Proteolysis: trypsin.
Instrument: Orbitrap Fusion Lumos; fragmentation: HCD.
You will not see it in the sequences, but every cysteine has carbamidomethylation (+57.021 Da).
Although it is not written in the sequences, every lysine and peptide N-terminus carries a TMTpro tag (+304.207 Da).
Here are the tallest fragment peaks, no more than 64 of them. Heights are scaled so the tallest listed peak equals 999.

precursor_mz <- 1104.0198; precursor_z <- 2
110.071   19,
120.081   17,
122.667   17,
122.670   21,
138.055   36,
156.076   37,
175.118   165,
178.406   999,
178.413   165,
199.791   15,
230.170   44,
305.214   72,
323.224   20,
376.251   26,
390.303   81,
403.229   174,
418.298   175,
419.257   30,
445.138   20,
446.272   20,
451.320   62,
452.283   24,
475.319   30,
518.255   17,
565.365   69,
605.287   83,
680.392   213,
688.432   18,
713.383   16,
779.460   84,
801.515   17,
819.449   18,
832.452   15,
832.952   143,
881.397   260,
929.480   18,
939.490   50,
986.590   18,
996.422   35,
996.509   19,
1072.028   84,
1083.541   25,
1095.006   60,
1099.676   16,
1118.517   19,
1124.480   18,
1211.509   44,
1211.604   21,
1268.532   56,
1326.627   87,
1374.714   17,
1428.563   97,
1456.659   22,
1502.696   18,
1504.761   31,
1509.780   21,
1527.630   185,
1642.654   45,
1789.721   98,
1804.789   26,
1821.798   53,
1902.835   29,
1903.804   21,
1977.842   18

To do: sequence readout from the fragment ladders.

The uncharged mass of the precursor at m/z 1104.0198 (2+) is 2206.025 Da.

y ions read from the C-terminal end; the starting point is water plus a proton (19.018):
y1 175.118: +156.100 = R
y3 403.229: +228.111 = maybe D + L/I, or E + V, or M + P; order not shown
y4 518.255: +115.026 = D
y5 605.287: +87.032 = S
y7 881.397: +276.110 = maybe E + F; order not shown
y8 996.422: +115.025 = D
y9 1124.480: +128.058 = Q
y10 1211.509: +87.029 = S
y11 1268.532: +57.023 = G
y12 1428.563: +160.031 = C(+57.02)
y13 1527.630: +99.067 = V
y14 1642.654: +115.024 = D
y15 1789.721: +147.067 = F
MH+ minus the last y ion: 417.31 = L/I with the terminal +304.21

b-ion ladder, read starting at the N-terminus, from a single proton (1.007):
b1 418.298: +417.291 = L/I with the terminal +304.21
b2 565.365: +147.067 = F
b3 680.392: +115.027 = D
b4 779.460: +99.068 = V
b5 939.490: +160.030 = C(+57.02)
b6 996.509: +57.019 = G
b7 1083.541: +87.032 = S
b8 1211.604: +128.063 = Q
b9 1326.627: +115.023 = D
b(n) 1804.789: +478.162 = a gap, left open
Mass difference, last b ion to MH+ minus H2O: 384.23 = a gap, left open

What the steps support is LFDVCGSQD{276.110}SD{228.111}R; they leave the rest open. Mass does not tell L from I, so L stands for either.

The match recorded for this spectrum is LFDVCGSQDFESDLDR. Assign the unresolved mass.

276.110: FE, 276.111 by calculation
228.111: LD, 228.111 by calculation
The whole peptide comes to 2206.017 Da, against 2206.025 measured.

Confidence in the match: 0.99
Fragment assignments:
* 881.40 = y7
* 680.39 = b3
* 1527.63 = y13
* 418.30 = b1
* 403.23 = y3
* 175.12 = y1
* 1789.72 = y15
* 1428.56 = y12
* 1326.63 = b9
* 779.46 = b4
* 605.29 = y5
* 390.30 = a1
* 305.21 = cleaved tag
* 565.37 = b2
* 1095.01 = precursor-H2O^2
* 1268.53 = y11
* 939.49 = b5
* 1642.65 = y14
* 1211.51 = y10
* 996.42 = y8
* 1804.79 = b13
* 1083.54 = b7
* 1456.66 = b10-NH3
* 1211.60 = b8
* 996.51 = b6
* 1124.48 = y9
* 120.08 = F immonium
* 518.26 = y4